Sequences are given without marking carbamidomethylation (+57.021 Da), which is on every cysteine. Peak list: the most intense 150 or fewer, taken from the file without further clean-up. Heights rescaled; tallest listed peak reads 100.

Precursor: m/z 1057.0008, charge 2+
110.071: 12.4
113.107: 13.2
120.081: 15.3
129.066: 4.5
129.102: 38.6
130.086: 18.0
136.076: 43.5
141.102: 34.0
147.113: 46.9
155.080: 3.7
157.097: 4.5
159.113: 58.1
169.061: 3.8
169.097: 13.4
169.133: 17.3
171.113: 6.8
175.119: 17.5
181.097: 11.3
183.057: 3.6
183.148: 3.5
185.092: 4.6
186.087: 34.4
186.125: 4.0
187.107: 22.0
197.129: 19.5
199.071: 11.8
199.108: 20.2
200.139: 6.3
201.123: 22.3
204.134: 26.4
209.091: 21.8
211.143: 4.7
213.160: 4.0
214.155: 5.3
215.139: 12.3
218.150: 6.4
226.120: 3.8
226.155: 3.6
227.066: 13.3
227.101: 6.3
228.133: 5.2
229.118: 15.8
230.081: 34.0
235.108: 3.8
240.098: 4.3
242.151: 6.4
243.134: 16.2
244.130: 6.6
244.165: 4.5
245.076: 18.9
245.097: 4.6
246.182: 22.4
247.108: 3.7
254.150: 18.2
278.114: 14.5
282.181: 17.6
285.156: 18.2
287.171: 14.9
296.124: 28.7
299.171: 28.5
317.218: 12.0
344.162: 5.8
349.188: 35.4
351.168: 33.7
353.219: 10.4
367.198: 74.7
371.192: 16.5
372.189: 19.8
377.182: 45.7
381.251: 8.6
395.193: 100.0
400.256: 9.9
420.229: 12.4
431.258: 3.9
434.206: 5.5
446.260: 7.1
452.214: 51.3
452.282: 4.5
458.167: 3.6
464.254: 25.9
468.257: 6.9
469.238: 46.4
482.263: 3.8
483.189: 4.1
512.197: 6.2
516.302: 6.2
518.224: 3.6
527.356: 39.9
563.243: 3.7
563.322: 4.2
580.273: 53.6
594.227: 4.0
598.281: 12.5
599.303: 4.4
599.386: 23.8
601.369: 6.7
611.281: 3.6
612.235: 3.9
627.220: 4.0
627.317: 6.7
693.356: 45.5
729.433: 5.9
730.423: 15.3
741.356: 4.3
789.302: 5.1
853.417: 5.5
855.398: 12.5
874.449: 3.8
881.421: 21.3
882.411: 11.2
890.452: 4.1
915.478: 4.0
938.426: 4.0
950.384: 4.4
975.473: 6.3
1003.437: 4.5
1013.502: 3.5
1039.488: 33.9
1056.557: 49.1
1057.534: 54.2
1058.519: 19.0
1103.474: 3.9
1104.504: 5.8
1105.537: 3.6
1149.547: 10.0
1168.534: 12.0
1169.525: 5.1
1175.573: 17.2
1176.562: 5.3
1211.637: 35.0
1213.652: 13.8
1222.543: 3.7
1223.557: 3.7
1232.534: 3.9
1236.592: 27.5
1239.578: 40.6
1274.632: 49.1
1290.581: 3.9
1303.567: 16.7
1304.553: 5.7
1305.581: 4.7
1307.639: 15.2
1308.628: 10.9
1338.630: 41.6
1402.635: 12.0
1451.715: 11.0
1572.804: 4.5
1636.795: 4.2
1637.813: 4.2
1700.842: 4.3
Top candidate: EPSVGQIVAETM(+15.99)NNYLM(+15.99)GK (confidence 99%)
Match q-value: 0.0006
Precursor neutral mass: 2111.987 Da
Order taken from the database: E1-P2, S3-Q6, T11-M12
Identified fragments: b4-H2O+ 395.193 | b6-H2O+ 580.273 | b5-H2O+ 452.214 | y1+ 147.113 | internal PSVGQ 469.238 | b7-H2O+ 693.356 | imm Y 136.076 | y12-CH4SO+ 1338.630 | y11-CH4SO+ 1239.578 | y1-H2O+ 129.102 | y9-CH4SO+ 1039.488 | y3+ 351.168 | b3-H2O+ 296.124 | internal GQI 299.171 | y2+ 204.134 | y4+ 464.254 | y2-NH3+ 187.107 | b2-H2O+ 209.091 | a2+ 199.108 | internal SVGQ 372.189 | internal VGQ 285.156 | y1-NH3+ 130.086 | y11+ 1303.567 | y3-CH4SO+ 287.171 | b6+ 598.281 | y7+ 855.398 | y10-CH4SO+ 1168.534 | y12+ 1402.635 | y13-CH4SO+ 1451.715 | b13-CH4SO+ 1308.628 | y4-CH4SO+ 400.256 | y5+ 627.317 | internal SVG 244.130 | b2+ 227.101 | y11+ M+1 1304.553 | y10-CH4SO+ M+1 1169.525 | y6+ 741.356 | y15-CH4SO+ M+1 1637.813 | y5-CH4SO+ 563.322 | y15-CH4SO+ 1636.795 | y8-CH4SO+ 938.426 | y2-H2O+ 186.125 | y9+ 1103.474 | y10+ 1232.534 | internal SVG-H2O 226.120

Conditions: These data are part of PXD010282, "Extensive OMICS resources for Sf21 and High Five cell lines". The study covers Spodoptera frugiperda and Trichoplusia ni. Experimental condition: strain: Sf21; material: cells; extract: tryptic peptides, high pH reversed-phase prefractionated; method: MaxQuant Andromeda peak list, HCD FTMS. The protein sample was treated with trypsin for digestion. Note that fragments of known charge are reported as if singly charged.